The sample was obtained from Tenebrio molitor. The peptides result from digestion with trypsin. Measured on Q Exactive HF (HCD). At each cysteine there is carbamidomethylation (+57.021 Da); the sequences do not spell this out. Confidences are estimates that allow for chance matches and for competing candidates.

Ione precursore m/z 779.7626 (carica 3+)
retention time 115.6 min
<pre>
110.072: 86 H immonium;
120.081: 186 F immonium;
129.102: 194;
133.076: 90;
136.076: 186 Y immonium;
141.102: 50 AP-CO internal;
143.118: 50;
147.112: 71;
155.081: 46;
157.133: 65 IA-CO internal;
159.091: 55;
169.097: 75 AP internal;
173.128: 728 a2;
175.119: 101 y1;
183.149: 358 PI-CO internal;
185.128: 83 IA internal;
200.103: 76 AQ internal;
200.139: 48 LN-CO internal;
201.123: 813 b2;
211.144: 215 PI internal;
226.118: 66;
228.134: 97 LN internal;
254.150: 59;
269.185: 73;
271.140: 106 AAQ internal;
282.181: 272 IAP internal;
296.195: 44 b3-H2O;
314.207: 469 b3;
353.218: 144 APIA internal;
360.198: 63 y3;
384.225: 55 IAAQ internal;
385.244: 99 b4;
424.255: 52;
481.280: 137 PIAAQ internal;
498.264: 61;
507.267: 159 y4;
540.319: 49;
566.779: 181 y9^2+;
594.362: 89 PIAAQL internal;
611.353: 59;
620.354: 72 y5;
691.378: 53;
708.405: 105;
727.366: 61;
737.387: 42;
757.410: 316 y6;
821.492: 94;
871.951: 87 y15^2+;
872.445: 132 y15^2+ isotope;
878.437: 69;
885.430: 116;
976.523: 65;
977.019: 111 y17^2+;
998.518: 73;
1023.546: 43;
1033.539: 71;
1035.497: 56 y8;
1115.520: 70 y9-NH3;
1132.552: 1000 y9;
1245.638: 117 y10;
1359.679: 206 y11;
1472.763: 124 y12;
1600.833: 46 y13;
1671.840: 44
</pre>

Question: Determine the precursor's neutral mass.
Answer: 2336.266 Da, which is the difference m/z − 1.00728 multiplied by 3.

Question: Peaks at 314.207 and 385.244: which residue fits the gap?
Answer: It works out to 71.037, which fits alanine (A) (residue mass 71.037).

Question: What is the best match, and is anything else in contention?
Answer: SIIAPIAAQLNIPYDHIFANR [almost certain]